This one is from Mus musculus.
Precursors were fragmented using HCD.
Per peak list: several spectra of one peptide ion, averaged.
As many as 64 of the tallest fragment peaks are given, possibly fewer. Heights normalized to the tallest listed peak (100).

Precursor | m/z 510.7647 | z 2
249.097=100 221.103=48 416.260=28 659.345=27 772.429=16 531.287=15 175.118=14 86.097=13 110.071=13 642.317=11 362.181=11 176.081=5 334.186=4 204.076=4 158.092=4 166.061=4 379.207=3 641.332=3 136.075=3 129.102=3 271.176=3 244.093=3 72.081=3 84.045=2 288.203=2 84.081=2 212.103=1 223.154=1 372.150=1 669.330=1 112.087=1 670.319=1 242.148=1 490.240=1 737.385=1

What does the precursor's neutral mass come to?
With 1.00728 as the proton mass, (m/z − 1.00728) × 2 = 1019.515 Da.

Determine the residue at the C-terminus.
Arginine [R].

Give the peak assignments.
175.118 [y1] | 288.203 [y2] | 416.260 [y3] | 531.287 [y4] | 659.345 [y5] | 772.429 [y6] | 249.097 [b2] | 362.181 [b3] | 490.240 [b4] | 158.092 [y1-NH3] | 271.176 [y2-NH3] | 641.332 [y5-H2O] | 642.317 [y5-NH3] | 84.045 [a1] | 221.103 [a2] | 334.186 [a3] | 242.148 [internal LQ] | 244.093 [internal QD] | 372.150 [internal QDQ] | 379.207 [internal HLQ] | 86.097 [immonium L/I] | 110.071 [immonium H] | 112.087 [immonium R-NH3]

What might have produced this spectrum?
E[-18.0106]HLQDQIR (99%)

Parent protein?
Dynein regulatory complex protein 11 (Iqca1, Q9CUL5), residues 294 to 301.

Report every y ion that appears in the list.
y1, y2, y3, y4, y5 and y6.